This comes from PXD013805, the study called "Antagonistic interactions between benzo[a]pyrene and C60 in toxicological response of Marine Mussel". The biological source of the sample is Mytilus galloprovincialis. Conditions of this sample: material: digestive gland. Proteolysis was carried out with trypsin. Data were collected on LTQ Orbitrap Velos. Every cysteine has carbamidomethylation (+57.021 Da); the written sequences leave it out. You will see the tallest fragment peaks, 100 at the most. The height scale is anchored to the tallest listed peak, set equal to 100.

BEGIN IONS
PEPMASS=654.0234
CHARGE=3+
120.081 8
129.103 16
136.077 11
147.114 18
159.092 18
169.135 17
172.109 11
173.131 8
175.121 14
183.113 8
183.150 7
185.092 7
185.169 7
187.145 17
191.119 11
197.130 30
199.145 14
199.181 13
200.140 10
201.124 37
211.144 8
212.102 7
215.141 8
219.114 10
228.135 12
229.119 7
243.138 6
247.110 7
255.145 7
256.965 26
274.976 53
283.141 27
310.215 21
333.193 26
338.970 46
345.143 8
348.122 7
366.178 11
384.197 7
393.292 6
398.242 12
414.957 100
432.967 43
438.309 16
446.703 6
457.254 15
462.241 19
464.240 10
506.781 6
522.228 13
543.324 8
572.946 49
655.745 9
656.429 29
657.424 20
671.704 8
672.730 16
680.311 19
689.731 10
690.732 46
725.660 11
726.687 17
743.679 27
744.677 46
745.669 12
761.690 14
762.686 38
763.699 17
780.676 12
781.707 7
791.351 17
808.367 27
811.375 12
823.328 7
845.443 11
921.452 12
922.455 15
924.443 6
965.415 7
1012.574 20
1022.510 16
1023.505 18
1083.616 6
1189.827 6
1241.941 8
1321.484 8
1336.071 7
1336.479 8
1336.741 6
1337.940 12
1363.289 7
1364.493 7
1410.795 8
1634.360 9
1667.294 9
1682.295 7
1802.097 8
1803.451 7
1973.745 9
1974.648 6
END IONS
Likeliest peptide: FAKPVLPGQTLQTDMWK
Certainty: 90%
Modifications: none | Theoretical neutral mass: 1959.0288 Da | Error: +10.0 ppm | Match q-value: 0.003 | Protein: Peroxisomal multifunctional enzyme type 2 (MGAL_10B024221, A0A8B6HP91) | Position in protein: 554-570 | Organism: Mytilus galloprovincialis | Neutral mass: 1959.048 Da | Order not fixed by the main ion series: F1-A2, K3-V5, P7-Q9, T13-D14
Assignments: 120.081: imm F, 129.103: y1-H2O+, 147.114: y1+, 159.092: imm W, 191.119: a2+, 219.114: b2+, 333.193: y2+, 464.240: y3+, 543.324: b5+, 656.429: b6+, 680.311: y5+, 791.351: y6-NH3+, 808.367: y6+, 921.452: y7+, 1022.510: y8+, 1023.505: y8+ iso1